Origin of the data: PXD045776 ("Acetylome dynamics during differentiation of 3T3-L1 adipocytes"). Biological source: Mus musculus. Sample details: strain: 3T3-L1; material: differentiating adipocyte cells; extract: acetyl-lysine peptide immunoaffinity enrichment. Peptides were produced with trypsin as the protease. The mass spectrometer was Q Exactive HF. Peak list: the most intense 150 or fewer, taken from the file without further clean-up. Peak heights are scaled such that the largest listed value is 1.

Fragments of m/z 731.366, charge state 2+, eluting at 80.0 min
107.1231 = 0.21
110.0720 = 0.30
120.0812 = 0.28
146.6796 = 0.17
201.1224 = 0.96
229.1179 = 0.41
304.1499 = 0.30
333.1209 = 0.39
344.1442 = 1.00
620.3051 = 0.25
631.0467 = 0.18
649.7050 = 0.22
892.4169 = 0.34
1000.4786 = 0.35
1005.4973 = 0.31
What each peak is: 201.1224 a2, 229.1179 b2, 344.1442 b3, 620.3051 y5, 892.4169 y8, 1005.4973 y9
Plausible peptides:
* DIDILNSAGK[+42.0106]MDK (prob. 75%)
* DIDILNSAGKMDK[+42.0106] (prob. 15%)
The doubt is over which residue is modified.
Protein: SWI/SNF-related matrix-associated actin-dependent regulator of chromatin subfamily A member 5 (Smarca5, Q91ZW3) | Protein positions: 430-442 | Organism: Mus musculus